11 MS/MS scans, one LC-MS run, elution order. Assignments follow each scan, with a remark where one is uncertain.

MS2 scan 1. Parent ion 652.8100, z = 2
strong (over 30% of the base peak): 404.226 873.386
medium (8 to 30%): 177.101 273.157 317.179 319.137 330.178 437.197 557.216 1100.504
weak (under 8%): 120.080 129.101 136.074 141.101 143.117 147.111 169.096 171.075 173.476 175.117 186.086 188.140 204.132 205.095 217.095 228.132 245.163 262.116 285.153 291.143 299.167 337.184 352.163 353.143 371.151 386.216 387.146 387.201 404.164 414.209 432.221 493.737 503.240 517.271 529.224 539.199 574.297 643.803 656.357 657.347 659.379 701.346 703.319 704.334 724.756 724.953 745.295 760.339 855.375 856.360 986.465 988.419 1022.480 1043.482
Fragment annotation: F immonium = 120.080; y1-H2O = 129.101; y1 = 147.111; internal-P[Oxidation]G = 171.075; a2 = 177.101; y2 = 204.132; b2 = 205.095; internal-GGL = 228.132; b3 = 262.116; a4 = 291.143; y3-H2O = 299.167; y3 = 317.179; b4 = 319.137; y7++ = 352.163; internal-P[Oxidation]GP[Oxidation]S = 371.151; internal-P[Oxidation]SGE = 387.146; a5 = 404.226; b5-H2O = 414.209; b5 = 432.221; y9++ = 437.197; y10++ = 493.737; y5 = 503.240; internal-P[Oxidation]GP[Oxidation]SGE = 557.216; precursor-H2O++ = 643.803; y7 = 703.319; y8 = 760.339; y9-H2O = 855.375; y9-NH3 = 856.360; y9 = 873.386; y10 = 986.465; b11 = 988.419; y11 = 1043.482; y12 = 1100.504
Top hit: GFGGLP[Oxidation]GP[Oxidation]SGEP[Oxidation]GK [0.75]

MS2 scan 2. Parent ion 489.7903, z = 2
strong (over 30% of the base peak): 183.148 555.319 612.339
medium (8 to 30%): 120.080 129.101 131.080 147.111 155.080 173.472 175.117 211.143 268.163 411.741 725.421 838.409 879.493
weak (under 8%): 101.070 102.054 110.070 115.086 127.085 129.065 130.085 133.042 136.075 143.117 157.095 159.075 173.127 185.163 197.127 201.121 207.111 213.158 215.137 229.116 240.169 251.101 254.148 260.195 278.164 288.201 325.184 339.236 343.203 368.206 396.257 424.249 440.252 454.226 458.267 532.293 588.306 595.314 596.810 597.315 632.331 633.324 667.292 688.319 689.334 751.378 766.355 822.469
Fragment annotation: internal-GP-CO = 127.085; a2 = 129.101; internal-GP = 155.080; b2 = 157.095; y1 = 175.117; internal-PI-CO = 183.148; internal-PI = 211.143; b3 = 254.148; internal-GPI = 268.163; y5++ = 278.164; y2 = 288.201; internal-GPIG = 325.184; a5 = 396.257; y8++ = 411.741; b5 = 424.249; y9++ = 440.252; y4 = 458.267; y5 = 555.319; y6-NH3 = 595.314; y6 = 612.339; y7 = 725.421; y8 = 822.469; y9 = 879.493
Top hit: VGPIGPP[Oxidation]GLR [0.70]

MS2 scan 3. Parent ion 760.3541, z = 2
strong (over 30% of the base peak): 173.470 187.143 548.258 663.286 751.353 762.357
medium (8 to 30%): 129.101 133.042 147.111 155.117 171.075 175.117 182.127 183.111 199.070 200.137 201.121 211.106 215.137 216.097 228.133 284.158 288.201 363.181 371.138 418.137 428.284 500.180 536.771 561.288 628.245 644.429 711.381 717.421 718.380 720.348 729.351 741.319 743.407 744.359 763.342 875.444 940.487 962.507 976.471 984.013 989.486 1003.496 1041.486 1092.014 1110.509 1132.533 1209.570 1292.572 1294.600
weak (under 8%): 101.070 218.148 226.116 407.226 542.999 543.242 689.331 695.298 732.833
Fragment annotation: a1 = 101.070; C(cam) immonium = 133.042; y1 = 175.117; a2 = 200.137; b2-NH3 = 211.106; b2 = 228.133; y3 = 363.181; b3-NH3 = 371.138; internal-C[Carbamidomethyl]EQ = 418.137; b4-NH3 = 500.180; y5 = 548.258; b5-NH3 = 628.245; y6 = 663.286; b6-NH3 = 741.319; precursor-H2O++ = 751.353; y7 = 762.357; y8 = 875.444; y9 = 1003.496; y10 = 1132.533; y11 = 1292.572
Top hit: QVC[Carbamidomethyl]EQLVN[Deamidated]GQMGR [0.99]

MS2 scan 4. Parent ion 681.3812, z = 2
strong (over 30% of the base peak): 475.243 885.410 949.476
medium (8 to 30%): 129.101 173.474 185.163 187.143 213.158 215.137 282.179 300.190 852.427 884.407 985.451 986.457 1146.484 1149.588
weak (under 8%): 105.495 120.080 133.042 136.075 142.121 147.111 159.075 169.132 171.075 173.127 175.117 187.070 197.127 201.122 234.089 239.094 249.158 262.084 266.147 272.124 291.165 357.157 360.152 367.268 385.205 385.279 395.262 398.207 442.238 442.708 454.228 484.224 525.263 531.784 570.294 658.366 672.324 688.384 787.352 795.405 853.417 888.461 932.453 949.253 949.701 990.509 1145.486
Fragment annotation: internal-P[Oxidation]G = 171.075; internal-IS-CO = 173.127; y1 = 175.117; a2 = 185.163; internal-IS = 201.122; b2 = 213.158; b3-H2O = 282.179; b3 = 300.190; b4-H2O = 395.262; y8++ = 398.207; y4 = 442.238; y10++ = 475.243; y11++ = 531.784; y6 = 570.294; y8 = 795.405; y9 = 852.427; y10-NH3 = 932.453; y10 = 949.476; y12 = 1149.588
Top hit: VISLPGPQGAP[Oxidation]GPR [0.70]

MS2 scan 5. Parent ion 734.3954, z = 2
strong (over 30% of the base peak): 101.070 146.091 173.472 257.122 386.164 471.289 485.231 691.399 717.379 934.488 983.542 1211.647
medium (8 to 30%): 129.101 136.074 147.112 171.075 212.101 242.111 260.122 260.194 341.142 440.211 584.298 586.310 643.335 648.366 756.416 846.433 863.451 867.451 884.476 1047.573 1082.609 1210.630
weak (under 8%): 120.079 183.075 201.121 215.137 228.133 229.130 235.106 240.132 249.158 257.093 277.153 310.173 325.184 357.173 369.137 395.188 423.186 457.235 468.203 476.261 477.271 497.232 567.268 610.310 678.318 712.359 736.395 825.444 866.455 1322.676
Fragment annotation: a1 = 101.070; y1-H2O = 129.101; y1 = 147.112; internal-PN = 212.101; internal-VQ = 228.133; a2 = 229.130; b2 = 257.122; y2 = 260.194; internal-PNI = 325.184; internal-QEV = 357.173; b3-NH3 = 369.137; b3 = 386.164; internal-DPNI = 440.211; a4 = 457.235; b4-NH3 = 468.203; y4 = 471.289; b4 = 485.231; b5-NH3 = 567.268; b5 = 584.298; y5 = 586.310; y6 = 643.335; b6 = 712.359; y7 = 756.416; b7 = 825.444; y8-NH3 = 867.451; y8 = 884.476; y9 = 983.542; y10 = 1082.609; y11 = 1211.647; y12-NH3 = 1322.676
Top hit: [Carbamidomethyl]-AQEVVQLGDPNIK [0.75]

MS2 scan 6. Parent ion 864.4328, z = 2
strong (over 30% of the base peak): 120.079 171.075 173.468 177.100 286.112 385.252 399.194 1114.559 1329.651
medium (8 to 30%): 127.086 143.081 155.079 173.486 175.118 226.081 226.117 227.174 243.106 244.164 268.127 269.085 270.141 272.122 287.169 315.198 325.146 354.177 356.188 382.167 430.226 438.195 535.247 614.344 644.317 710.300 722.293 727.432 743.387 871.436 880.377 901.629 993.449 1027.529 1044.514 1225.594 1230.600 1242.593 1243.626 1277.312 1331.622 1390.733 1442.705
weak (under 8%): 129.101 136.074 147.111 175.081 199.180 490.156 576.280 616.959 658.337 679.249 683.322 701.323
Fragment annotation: y1-H2O = 129.101; y1 = 147.111; y2 = 244.164; b2-NH3 = 269.085; b2 = 286.112; y3 = 315.198; b3-NH3 = 382.167; b3 = 399.194; y4 = 430.226; y6 = 644.317; b6 = 701.323; y7 = 743.387; y8 = 871.436; y10 = 1027.529; y11 = 1114.559; y12-NH3 = 1225.594; y13 = 1329.651
Top hit: [Carbamyl]-NQISQSGVQVDVDAPK [0.80]

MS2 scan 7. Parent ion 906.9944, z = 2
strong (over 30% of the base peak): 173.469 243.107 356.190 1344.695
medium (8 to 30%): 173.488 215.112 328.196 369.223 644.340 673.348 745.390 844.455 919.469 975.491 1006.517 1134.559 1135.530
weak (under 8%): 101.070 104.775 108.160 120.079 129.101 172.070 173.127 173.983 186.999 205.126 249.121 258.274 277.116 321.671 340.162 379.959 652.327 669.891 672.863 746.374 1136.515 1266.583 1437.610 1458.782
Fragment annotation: Q immonium = 101.070; b2 = 172.070; a3 = 215.112; b3 = 243.107; a4 = 328.196; b4 = 356.190; y6 = 652.327; y13++ = 672.863; y9 = 919.469; y10 = 1006.517; y11 = 1134.559; y13 = 1344.695
Top hit: [Carbamidomethyl]-GGAILPIQSPAVTTTSSR [0.40]

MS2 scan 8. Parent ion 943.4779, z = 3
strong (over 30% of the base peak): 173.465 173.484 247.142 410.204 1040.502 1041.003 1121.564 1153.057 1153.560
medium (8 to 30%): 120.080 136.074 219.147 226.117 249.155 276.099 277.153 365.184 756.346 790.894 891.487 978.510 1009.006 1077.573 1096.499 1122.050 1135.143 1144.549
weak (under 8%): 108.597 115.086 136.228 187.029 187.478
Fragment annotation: F immonium = 120.080; Y immonium = 136.074; a2 = 219.147; b2 = 247.142; b3 = 410.204; y9 = 891.487; y10 = 978.510; y20++ = 1040.502; y20++ isotope = 1041.003; y11 = 1077.573; y22-NH3++ = 1144.549; y22++ = 1153.057; y22++ isotope = 1153.560
Top hit: VFYIPQP[Oxidation]GDSEKMELVSGGTTSTVLR isolated at M+1 [0.75]; or VFYIPQPGDSEKM[Oxidation]ELVSGGTTSTVLR isolated at M+1 [0.15]

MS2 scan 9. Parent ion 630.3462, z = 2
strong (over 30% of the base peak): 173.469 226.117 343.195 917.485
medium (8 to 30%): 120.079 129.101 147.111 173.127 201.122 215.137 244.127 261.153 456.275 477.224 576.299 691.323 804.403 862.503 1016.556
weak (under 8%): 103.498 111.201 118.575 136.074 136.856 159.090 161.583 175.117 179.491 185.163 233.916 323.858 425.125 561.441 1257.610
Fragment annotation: y1-H2O = 129.101; y1 = 147.111; b2-H2O = 226.117; b2 = 244.127; y2 = 261.153; b3 = 343.195; b4 = 456.275; y4 = 477.224; y5 = 576.299; y6 = 691.323; y7 = 804.403; y8 = 917.485; y9 = 1016.556
Top hit: [Carbamyl]-SLVLLDVSENK [0.90]

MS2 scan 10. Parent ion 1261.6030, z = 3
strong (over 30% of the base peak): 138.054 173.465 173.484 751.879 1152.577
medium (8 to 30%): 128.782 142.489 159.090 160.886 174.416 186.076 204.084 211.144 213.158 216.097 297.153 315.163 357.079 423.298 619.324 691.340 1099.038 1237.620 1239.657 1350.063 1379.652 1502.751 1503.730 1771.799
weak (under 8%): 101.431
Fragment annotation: W immonium = 159.090; b2 = 216.097; b3-H2O = 297.153; b3 = 315.163; y11++ = 619.324; y14++ = 751.879; y11 = 1237.620; y14 = 1502.751
Top hit: NTVFTNVGETSDGGVWWEGLEPPAPGINLTDWHGK isolated at M+2 [0.50]; or NTVFTN[Deamidated]VGETSDGGVWWEGLEPPAPGINLTDWHGK isolated at M+1 [0.10]

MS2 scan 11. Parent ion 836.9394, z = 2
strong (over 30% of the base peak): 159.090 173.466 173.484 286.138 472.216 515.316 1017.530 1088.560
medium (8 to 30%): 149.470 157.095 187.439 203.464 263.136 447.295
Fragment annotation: b1 = 157.095; W immonium = 159.090; b2 = 286.138; b3 = 472.216; y5 = 515.316; y10 = 1017.530; y11 = 1088.560
Top hit: [Carbamyl]-LEWIAGGTWTPSALK [0.40]

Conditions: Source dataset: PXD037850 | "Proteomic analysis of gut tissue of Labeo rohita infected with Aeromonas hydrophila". The specimen is from Labeo rohita. Sample details: material: intestine tissue; treatment: vehicle (PBS injection); time: 48 hours post infection. Protease: trypsin. For these measurements the instrument was Orbitrap Fusion and fragmentation was done by HCD.